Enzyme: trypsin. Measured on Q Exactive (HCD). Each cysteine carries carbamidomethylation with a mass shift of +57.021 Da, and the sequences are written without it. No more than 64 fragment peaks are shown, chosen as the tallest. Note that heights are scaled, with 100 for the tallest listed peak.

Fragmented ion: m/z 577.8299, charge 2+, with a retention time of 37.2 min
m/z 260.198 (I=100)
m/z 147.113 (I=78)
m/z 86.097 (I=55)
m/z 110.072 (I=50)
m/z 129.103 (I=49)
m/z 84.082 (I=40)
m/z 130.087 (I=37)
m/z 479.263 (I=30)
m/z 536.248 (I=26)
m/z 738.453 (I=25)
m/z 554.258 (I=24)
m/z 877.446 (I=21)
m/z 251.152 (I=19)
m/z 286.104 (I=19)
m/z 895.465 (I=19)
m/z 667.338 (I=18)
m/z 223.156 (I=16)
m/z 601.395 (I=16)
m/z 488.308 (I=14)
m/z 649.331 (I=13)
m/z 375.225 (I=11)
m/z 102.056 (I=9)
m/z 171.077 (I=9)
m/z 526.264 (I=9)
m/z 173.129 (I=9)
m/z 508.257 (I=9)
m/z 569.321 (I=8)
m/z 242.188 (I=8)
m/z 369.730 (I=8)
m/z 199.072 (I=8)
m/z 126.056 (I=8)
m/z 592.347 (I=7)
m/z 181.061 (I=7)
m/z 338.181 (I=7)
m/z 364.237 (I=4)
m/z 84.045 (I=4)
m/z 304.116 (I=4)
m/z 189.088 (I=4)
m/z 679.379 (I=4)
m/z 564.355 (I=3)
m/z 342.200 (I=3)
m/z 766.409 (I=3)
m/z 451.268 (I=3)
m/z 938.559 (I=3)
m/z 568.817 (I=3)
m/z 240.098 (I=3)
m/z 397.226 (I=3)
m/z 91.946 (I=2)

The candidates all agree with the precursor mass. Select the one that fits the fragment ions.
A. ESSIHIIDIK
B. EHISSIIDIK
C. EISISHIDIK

The answer is A. For the b and y ions, the match counts are 11 for A, 8 for B and 6 for C.

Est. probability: 99%
Matched peaks: y1+ (147.11), y2+ (260.20), y3+ (375.23), y4+ (488.31), y5+ (601.40), y6+ (738.45), y6++ (369.73), b3+ (304.12), b5+ (554.26), b6+ (667.34), b8+ (895.47), y1-H2O+ (129.10), y1-NH3+ (130.09), y2-H2O+ (242.19), b2-H2O+ (199.07), b3-H2O+ (286.10), b5-H2O+ (536.25), b6-H2O+ (649.33), b8-H2O+ (877.45), a1+ (102.06), a2+ (189.09), a5+ (526.26), parent-H2O++ (568.82), int(IH-CO) (223.16), int(IH) (251.15), int(SIH) (338.18), int(IHI) (364.24), int(SIHI) (451.27), int(HIID) (479.26), imm(E-H2O) (84.05), imm(K-NH3) (84.08), imm(L/I) (86.10), imm(H) (110.07)